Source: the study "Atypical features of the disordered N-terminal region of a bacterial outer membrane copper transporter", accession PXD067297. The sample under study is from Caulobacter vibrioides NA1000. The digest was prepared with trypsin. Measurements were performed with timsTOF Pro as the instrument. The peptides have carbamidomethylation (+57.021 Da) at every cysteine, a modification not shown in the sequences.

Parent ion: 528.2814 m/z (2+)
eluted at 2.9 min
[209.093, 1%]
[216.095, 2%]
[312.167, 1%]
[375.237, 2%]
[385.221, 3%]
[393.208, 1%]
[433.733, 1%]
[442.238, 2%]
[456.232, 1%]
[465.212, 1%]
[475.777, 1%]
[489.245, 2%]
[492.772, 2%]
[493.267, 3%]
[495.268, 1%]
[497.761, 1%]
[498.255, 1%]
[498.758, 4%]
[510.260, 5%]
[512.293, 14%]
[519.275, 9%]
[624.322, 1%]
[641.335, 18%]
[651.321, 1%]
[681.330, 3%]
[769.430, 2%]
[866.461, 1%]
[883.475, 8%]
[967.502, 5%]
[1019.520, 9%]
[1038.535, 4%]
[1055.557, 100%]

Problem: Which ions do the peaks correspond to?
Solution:
m/z 375.237: y3
m/z 512.293: y4
m/z 641.335: y5
m/z 769.430: y6
m/z 385.221: y6++
m/z 883.475: y7
m/z 442.238: y7++
m/z 681.330: b6
m/z 495.268: y4-NH3
m/z 312.167: y5-H2O++
m/z 433.733: y7-NH3++
m/z 967.502: y8-NH3
m/z 519.275: p-H2O++
m/z 1055.557: p

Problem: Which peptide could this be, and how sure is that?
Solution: ATNKEHSIR, secure

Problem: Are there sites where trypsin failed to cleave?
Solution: Missed cleavage count: 1; located after K4.